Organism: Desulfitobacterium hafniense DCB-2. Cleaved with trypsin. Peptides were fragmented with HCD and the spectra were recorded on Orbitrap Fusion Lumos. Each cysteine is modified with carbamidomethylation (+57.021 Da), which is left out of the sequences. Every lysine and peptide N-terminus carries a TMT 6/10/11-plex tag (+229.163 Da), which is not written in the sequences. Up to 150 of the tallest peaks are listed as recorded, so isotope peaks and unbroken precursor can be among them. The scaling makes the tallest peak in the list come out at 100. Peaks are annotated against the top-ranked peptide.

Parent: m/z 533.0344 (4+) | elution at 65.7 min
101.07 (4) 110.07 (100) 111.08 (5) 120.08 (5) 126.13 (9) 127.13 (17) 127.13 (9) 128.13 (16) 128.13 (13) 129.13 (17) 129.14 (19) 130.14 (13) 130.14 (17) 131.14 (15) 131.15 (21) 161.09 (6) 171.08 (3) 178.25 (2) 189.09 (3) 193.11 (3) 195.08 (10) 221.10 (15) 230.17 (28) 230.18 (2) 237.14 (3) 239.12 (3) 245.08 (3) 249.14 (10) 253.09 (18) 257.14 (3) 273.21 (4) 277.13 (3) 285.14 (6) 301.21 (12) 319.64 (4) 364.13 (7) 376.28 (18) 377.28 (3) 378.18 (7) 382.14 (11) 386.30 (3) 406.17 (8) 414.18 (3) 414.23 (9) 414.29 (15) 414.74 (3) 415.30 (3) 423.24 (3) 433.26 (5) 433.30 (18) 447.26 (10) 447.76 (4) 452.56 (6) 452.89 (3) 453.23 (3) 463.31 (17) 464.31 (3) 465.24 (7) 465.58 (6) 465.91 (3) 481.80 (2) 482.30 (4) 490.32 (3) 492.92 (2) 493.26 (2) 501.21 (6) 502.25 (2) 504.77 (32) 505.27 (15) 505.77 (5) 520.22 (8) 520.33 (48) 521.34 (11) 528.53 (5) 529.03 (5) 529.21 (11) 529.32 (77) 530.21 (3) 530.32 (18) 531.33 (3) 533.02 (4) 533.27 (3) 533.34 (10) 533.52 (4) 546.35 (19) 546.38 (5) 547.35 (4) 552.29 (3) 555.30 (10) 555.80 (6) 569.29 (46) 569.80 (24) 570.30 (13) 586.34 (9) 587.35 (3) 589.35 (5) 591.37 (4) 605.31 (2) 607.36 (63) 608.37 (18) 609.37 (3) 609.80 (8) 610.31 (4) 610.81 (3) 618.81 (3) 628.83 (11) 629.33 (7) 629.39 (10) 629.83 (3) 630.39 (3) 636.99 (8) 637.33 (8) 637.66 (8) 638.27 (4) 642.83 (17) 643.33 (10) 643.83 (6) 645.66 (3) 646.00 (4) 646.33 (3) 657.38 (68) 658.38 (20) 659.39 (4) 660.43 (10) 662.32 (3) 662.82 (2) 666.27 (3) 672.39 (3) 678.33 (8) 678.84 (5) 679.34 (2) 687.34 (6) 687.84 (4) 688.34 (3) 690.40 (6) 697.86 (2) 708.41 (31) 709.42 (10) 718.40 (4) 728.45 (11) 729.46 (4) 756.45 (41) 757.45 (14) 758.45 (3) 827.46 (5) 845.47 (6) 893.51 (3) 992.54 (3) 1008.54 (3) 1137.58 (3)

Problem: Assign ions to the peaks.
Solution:
imm Q	101.07
imm H	110.07
imm H 13C	111.08
imm F	120.08
tag reporter	126.13
tag reporter	127.13
tag reporter	127.13
tag reporter	128.13
tag reporter	128.13
tag reporter	129.13
tag reporter	129.14
tag reporter	130.14
tag reporter	130.14
tag reporter	131.14
tag reporter	131.15
int. TS-28	161.09
int. TS-18	171.08
int. TS	189.09
whole tag	230.17
int. VH	237.14
int. HT	239.12
int. DE	245.08
int. HD	253.09
int. FH-28	257.14
a(1)	273.21
int. FH	285.14
b(1)	301.21
int. HDE-18	364.13
y(1)	376.28
y(1) 13C	377.28
int. HDE	382.14
a(2)	386.30
int. EFH	414.18
y(6)-18^2	414.23
b(2)	414.29
y(6)-18^2 13C	414.74
b(2) 13C	415.30
y(6)^2	423.24
b(6)^2	447.26
b(6)^2 13C	447.76
y(2)	463.31
y(2) 13C	464.31
b(7)^2	504.77
b(7)^2 13C	505.27
b(7)^2 13C2	505.77
y(3)	520.33
y(3) 13C	521.34
p-18^4	528.53
int. HDEF	529.21
b(3)	529.32
int. HDEF 13C	530.21
b(3) 13C	530.32
b(3) 13C2	531.33
y(8)-18^2	552.29
b(8)^2	569.29
b(8)^2 13C	569.80
b(8)^2 13C2	570.30
y(4)-18	589.35
y(4)	607.36
y(4) 13C	608.37
y(4) 13C2	609.37
y(9)-18^2	609.80
y(9)-18^2 13C	610.31
y(9)-18^2 13C2	610.81
y(9)^2	618.81
a(4)	629.39
a(4) 13C	630.39
b(9)^2	642.83
b(9)^2 13C	643.33
b(9)^2 13C2	643.83
b(4)	657.38
b(4) 13C	658.38
b(4) 13C2	659.39
y(10)-18^2	678.33
y(10)-18^2 13C	678.84
y(10)-18^2 13C2	679.34
y(10)^2	687.34
y(10)^2 13C	687.84
y(10)^2 13C2	688.34
y(5)-18	690.40
y(5)	708.41
y(5) 13C	709.42
a(5)	728.45
a(5) 13C	729.46
b(5)	756.45
b(5) 13C	757.45
b(5) 13C2	758.45
y(6)-18	827.46
y(6)	845.47
b(6)	893.51
y(7)	992.54
b(7)	1008.54
b(8)	1137.58

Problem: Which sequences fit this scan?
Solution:
1. AIDQVHDEFHTSGSK: 0.99